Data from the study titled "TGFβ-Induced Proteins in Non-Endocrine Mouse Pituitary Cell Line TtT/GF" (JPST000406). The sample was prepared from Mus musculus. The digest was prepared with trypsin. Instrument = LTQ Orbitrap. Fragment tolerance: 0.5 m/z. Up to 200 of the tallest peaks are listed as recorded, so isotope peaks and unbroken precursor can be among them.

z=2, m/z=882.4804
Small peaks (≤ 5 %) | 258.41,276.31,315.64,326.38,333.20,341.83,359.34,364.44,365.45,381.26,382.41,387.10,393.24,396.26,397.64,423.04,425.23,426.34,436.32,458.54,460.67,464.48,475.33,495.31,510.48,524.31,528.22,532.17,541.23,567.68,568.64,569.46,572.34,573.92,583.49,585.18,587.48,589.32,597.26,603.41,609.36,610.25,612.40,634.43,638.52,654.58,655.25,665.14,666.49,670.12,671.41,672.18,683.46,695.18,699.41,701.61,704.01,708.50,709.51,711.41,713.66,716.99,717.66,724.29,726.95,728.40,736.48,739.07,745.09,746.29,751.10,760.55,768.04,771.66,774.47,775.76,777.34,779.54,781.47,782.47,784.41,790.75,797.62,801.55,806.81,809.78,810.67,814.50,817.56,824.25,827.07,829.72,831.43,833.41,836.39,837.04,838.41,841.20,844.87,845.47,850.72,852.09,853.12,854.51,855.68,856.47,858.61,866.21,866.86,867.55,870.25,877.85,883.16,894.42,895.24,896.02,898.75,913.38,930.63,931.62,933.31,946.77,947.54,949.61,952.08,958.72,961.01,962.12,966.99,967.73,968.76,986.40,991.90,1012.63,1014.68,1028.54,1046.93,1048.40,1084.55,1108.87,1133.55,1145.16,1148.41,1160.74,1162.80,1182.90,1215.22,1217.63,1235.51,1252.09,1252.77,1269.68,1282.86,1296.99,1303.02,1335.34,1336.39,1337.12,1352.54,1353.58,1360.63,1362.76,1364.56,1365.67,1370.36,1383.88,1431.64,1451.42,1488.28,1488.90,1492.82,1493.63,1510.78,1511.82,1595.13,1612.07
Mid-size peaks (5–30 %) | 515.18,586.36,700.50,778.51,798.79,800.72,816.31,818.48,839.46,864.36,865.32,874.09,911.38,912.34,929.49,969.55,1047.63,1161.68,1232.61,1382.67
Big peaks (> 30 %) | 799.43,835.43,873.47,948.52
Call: QFGAQANVIGPWIQTK[Label:13C(6)]
ID confidence: very strong
Modified residues: a heavy SILAC label on K16; Chemical formula: C75[13C]6H124N22O22; Monoisotopic mass: 1762.9462 Da; Bond coverage: 10 of 15; Protein match: Alpha-actinin-1 (Actn1, Q7TPR4); Species: Mus musculus; Measured neutral mass: 1762.946 Da; Residues the ladder does not order: Q1-F2, G3-Q5, P11-W12, T15-K16
Explained peaks: 387.10 is b4-NH3; 495.31 is y4; 515.18 is b5-NH3; 532.17 is b5; 586.36 is b6-NH3; 587.48 is b6-NH3 13C; 778.51 is y6; 779.54 is y6 13C; 799.43 is b8-NH3; 816.31 is b8; 818.48 is y15++ or y7-NH3; 835.43 is y7; 836.39 is y7 13C; 873.47 is parent-H2O++; 911.38 is b9-H2O; 912.34 is b9-NH3; 913.38 is b9-NH3 13C; 929.49 is b9; 930.63 is b9 13C; 948.52 is y8; 949.61 is y8 13C; 986.40 is b10; 1047.63 is y9; 1161.68 is y10; 1162.80 is y10 13C; 1232.61 is y11; 1269.68 is b12; 1365.67 is b13-NH3; 1382.67 is b13; 1488.90 is y14; 1493.63 is b14-NH3; 1510.78 is b14; 1511.82 is b14 13C